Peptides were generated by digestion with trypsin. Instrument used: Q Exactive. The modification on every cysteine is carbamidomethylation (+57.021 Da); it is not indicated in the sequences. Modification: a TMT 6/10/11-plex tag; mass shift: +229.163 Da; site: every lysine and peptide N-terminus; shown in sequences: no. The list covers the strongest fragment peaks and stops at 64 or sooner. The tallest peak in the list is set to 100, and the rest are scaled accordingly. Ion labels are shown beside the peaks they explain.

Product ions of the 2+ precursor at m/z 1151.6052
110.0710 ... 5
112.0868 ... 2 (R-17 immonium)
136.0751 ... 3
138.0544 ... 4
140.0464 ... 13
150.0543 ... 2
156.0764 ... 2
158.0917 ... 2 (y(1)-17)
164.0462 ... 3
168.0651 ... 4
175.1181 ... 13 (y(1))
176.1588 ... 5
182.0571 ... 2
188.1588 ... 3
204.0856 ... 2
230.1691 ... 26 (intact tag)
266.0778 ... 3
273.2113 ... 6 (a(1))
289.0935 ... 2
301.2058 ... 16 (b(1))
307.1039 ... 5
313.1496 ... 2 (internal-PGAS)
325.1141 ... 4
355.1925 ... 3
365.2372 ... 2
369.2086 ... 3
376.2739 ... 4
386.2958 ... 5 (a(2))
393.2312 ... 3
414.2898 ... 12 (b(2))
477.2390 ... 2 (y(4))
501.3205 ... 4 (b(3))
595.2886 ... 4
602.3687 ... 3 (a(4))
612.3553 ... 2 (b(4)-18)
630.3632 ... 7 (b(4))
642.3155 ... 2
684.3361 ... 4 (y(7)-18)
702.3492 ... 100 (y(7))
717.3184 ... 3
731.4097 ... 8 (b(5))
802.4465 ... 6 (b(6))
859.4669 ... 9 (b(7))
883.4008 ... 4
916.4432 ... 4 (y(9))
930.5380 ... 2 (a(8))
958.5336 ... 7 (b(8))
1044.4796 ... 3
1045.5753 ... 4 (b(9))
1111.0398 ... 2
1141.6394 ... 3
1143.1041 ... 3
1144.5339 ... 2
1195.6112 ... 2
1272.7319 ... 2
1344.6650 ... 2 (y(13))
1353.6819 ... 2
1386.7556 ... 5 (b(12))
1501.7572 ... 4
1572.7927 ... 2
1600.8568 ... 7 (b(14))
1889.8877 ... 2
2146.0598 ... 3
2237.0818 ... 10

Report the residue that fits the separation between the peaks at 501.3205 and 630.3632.
The distance between the peaks is 129.0427, which fits the residue mass of glutamate (E), 129.0426.

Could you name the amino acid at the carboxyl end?
It is arginine (R).

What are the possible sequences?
{"AISETAGVSLLDVDPGASTNR": "99%"}